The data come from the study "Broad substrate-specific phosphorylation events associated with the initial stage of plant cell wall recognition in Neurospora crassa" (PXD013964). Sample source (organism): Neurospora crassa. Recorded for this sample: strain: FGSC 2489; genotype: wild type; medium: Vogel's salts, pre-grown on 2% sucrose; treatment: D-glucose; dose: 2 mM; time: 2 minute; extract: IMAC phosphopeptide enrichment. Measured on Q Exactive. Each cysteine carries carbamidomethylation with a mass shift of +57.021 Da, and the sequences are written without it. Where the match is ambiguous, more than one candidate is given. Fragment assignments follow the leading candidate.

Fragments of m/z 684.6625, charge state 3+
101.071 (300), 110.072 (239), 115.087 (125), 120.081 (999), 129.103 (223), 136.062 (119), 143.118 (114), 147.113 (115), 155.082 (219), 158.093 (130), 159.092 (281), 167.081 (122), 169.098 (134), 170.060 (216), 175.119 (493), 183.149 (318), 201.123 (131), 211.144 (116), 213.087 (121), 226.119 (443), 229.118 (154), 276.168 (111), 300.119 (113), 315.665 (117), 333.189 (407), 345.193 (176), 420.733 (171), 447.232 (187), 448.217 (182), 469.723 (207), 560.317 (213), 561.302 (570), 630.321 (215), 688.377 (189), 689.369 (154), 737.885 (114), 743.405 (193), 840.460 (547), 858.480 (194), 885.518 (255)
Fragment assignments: none made
Rank 1: no reliable match